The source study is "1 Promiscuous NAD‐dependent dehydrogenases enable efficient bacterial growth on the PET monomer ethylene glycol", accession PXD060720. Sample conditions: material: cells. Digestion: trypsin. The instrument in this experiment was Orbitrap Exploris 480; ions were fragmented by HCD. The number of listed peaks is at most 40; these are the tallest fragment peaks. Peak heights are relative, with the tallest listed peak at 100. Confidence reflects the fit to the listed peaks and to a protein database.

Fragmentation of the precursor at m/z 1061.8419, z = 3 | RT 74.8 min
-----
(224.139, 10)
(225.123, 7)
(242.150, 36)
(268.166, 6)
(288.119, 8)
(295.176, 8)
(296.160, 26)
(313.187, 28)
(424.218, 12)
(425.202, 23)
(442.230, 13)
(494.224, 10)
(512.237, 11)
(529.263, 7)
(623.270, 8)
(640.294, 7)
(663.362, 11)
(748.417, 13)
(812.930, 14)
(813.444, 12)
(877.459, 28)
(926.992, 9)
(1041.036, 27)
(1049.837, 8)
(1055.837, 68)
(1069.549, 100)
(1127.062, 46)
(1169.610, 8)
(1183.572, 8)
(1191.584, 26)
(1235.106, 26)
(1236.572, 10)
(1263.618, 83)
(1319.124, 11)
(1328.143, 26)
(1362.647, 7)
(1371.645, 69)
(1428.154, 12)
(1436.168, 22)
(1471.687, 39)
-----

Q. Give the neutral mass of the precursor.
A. 3182.504 Da, obtained as 3 × (m/z − 1.00728).

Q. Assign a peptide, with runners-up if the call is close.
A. QLAESEGSEDGPMVEEAVRPEQIAEVVER [0.99]

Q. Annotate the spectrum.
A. 1169.610 -> y10, 663.362 -> y11++, 748.417 -> y13++, 812.930 -> y14++, 877.459 -> y15++, 926.992 -> y16++, 1041.036 -> y18++, 1069.549 -> y19++, 1127.062 -> y20++, 1191.584 -> y21++, 1235.106 -> y22++, 1263.618 -> y23++, 1328.143 -> y24++, 1371.645 -> y25++, 1436.168 -> y26++, 1471.687 -> y27++, 242.150 -> b2, 313.187 -> b3, 442.230 -> b4, 529.263 -> b5, 1319.124 -> y24-H2O++, 1362.647 -> y25-H2O++, 224.139 -> b2-H2O, 225.123 -> b2-NH3, 295.176 -> b3-H2O, 296.160 -> b3-NH3, 424.218 -> b4-H2O, 425.202 -> b4-NH3, 512.237 -> b5-NH3, 640.294 -> b6-H2O, 1055.837 -> p-H2O+++, 288.119 -> int. AES

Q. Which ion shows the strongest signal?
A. m/z: 1069.549 | Ion: y19++ | Description: the last 19 residues (GPMVEEAVRPEQIAEVVER), charge 2+

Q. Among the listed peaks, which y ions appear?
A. y10, y11, y13, y14, y15, y16, y18, y19, y20, y21, y22, y23, y24, y25, y26 and y27.

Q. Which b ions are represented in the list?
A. b2, b3, b4 and b5.

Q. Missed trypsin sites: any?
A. Missed cleavages: none.